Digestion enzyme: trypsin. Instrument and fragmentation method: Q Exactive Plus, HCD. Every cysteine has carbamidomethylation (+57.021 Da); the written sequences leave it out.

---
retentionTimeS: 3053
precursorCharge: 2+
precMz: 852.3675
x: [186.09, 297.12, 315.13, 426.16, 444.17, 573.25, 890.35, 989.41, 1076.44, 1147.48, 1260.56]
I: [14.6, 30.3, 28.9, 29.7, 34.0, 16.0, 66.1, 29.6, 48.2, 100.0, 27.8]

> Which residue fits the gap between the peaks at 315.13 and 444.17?
The two peaks differ by 129.04; this matches glutamate (E), residue mass 129.04.

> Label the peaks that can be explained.
m/z 573.25: y4
m/z 890.35: y7
m/z 989.41: y8
m/z 1076.44: y9
m/z 1147.48: y10
m/z 1260.56: y11
m/z 315.13: b3
m/z 444.17: b4
m/z 297.12: b3-H2O
m/z 426.16: b4-H2O
m/z 186.09: internal GQ

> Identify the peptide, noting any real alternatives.
* EGQEIASVSDDHTCR (confidence 99%)

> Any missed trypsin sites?
Zero.

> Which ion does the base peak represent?
What appears at m/z 1147.48 is y10, namely the last 10 residues (ASVSDDHTCR), charge 1+.

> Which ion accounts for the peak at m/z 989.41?
The ion at m/z 989.41 is y8, corresponding to the last 8 residues (VSDDHTCR), charge 1+.

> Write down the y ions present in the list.
y4, y7, y8, y9, y10 and y11.